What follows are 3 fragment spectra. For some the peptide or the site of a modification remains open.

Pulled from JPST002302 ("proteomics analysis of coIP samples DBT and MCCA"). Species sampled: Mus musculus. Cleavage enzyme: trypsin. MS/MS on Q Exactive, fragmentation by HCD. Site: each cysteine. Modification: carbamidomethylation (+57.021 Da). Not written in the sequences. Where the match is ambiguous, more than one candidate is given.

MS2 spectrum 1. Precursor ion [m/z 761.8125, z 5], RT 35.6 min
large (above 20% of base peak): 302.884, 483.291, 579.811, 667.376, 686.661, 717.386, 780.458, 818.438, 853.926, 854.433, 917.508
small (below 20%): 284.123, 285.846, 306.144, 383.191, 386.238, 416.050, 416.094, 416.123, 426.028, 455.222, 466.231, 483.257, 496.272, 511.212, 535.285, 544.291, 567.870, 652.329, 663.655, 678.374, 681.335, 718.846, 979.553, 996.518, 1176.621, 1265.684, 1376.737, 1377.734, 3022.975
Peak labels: 386.238 y4, 483.291 y5, 667.376 y7, 780.458 y8, 979.553 y10, 1265.684 y13, 717.386 y15++, 818.438 b9, 917.508 b10, 1176.621 b13, 1376.737 b15, 284.123 int. DPA, 383.191 int. VDPA, 455.222 int. PASAQ, 466.231 int. PPGVD, 496.272 int. PEGVL, 1377.734 b15 isotope
Best match: LPPGVDPAAVTSALSPEGVLSIQATPASAQAQLPSPPAAK (probable)
Mass error: -1.3 ppm; Bonds covered: 11 of 39; Species: Mus musculus; Order taken from the database: L1-A9, T11-A13, L14-S15, P16-T25, P26-A27, S28-Q30, A31-Q32, P34-S35, P37-K40

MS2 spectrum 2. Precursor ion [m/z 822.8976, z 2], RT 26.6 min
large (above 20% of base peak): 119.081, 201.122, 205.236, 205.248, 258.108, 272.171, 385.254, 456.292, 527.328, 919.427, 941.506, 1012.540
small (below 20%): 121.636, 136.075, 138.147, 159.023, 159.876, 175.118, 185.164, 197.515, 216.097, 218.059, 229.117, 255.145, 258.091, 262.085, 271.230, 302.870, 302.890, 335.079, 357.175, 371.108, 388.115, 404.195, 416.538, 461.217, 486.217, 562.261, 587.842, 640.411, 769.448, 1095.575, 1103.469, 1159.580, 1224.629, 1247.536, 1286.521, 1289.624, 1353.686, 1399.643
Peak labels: 175.118 y1, 272.171 y2, 385.254 y3, 456.292 y4, 527.328 y5, 640.411 y6, 769.448 y7, 941.506 y9, 1012.540 y10, 1159.580 y11, 229.117 b2, 357.175 b3, 486.217 b4, 255.145 y2-NH3, 1095.575 y11-CH4SO, 1399.643 y13-NH3, 201.122 a2, 258.108 int. QE
Best match: DLQEM[+15.9949]AGDEIAALPR (confident)
Mass error: -1.1 ppm; Bonds covered: 12 of 14; Species: Mus musculus; Order taken from the database: D1-L2, G7-D8

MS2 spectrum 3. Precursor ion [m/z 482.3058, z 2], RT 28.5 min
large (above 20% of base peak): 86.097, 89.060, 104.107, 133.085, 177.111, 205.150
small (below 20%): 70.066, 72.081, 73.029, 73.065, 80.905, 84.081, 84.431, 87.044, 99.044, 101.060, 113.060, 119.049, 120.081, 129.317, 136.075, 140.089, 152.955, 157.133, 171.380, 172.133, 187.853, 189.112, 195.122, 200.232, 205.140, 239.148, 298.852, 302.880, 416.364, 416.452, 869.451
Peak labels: none made
Best match: unidentified